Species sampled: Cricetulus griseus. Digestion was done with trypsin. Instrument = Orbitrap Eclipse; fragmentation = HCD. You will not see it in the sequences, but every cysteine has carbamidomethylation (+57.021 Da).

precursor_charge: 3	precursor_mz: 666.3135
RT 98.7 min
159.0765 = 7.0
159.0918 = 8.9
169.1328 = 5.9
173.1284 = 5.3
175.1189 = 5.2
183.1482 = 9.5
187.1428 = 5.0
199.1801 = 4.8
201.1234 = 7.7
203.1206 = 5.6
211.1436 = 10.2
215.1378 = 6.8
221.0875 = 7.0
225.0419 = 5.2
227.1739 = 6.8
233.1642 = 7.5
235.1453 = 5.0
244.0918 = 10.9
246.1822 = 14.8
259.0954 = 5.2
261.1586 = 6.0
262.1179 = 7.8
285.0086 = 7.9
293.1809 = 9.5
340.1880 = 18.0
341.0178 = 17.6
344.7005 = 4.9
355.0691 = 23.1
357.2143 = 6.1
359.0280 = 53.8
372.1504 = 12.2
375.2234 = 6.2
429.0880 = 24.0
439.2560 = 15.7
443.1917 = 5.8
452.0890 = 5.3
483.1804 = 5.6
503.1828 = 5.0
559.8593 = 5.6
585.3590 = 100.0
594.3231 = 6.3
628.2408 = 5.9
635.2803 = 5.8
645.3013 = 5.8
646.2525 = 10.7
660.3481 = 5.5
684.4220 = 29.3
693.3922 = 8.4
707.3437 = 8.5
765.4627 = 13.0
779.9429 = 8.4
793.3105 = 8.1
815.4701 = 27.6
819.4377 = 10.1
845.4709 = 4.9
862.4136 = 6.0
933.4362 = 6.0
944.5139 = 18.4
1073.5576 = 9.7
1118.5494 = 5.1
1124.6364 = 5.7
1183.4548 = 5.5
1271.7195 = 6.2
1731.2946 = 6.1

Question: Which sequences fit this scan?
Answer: AANDAGYFNEEMVPIEVK
Conf.: 99%

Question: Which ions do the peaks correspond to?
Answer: {"internal-DAG": 244.0918, "y2": 246.1822, "y5^2+": 293.1809, "internal-PIE": 340.1880, "y3-H2O": 357.2143, "b4": 372.1504, "y3": 375.2234, "internal-VPIE": 439.2560, "b5": 443.1917, "b6-NH3": 483.1804, "y5": 585.3590, "b7-NH3": 646.2525, "y6": 684.4220, "b8-NH3": 793.3105, "y7": 815.4701, "y8": 944.5139, "y9": 1073.5576}

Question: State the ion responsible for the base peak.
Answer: Identity of m/z 585.3590: y5 - the last 5 residues (PIEVK), charge 1+.

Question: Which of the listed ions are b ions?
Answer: b4 and b5.

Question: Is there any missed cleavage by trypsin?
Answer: No, none.